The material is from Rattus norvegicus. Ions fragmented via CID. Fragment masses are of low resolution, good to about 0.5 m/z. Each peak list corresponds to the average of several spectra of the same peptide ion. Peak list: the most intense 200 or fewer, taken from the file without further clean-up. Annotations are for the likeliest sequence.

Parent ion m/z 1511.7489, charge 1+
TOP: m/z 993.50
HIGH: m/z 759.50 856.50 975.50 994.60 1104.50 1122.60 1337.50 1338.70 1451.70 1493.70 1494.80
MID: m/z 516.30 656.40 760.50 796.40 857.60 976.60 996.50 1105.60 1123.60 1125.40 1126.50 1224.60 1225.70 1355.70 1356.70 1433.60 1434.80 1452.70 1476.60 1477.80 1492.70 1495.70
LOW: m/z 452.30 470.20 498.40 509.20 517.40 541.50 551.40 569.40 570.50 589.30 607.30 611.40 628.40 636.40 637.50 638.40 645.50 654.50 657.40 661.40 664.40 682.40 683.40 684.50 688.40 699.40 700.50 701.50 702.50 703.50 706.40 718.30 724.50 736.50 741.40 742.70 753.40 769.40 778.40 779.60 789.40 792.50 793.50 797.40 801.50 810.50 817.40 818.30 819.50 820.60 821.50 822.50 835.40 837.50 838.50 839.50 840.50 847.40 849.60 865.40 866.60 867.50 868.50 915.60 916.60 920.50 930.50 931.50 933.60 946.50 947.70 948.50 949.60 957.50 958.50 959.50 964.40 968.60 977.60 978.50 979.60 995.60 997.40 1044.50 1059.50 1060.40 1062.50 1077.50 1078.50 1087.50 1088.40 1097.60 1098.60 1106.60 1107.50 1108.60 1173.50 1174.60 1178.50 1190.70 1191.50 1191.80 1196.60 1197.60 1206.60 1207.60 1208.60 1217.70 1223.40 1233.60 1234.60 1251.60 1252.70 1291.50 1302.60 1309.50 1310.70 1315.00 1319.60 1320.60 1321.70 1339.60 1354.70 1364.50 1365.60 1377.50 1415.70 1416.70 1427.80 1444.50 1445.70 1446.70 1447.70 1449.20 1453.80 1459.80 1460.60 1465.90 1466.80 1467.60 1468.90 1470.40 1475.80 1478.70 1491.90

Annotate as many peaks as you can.
  516.30 y4
  702.50 y6 +GE
  759.50 y7 +G
  856.50 y8 +P
  993.50 y9 +H
  1122.60 y10 +E
  1251.60 y11 +E
  656.40 b5
  996.50 b9
  1125.40 b10 +E
  1224.60 b11 +V
  975.50 y9-H2O
  1104.50 y10-H2O
  1319.60 b12-H2O
  1493.70 parent-H2O
  517.40 y4 13C
  657.40 b5 13C
  703.50 y6 13C
  760.50 y7 13C
  857.60 y8 13C
  976.60 y9-H2O 13C
  994.60 y9 13C
  997.40 b9 13C
  1105.60 y10-H2O 13C
  1123.60 y10 13C
  1126.50 b10 13C
  1225.70 b11 13C
  1252.70 y11 13C
  1320.60 b12-H2O 13C

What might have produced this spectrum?
1. FLEEHPGGEEVLR (prob. 99%)

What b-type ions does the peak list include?
b5, b9, b10 and b11.

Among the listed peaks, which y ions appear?
y4, y6, y7, y8, y9, y10 and y11.

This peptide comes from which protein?
Cytochrome b5 (Cyb5a, P00173), residues 40 to 52.

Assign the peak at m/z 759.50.
At m/z 759.50 the ion is y7, which denotes the last 7 residues (GGEEVLR), charge 1+.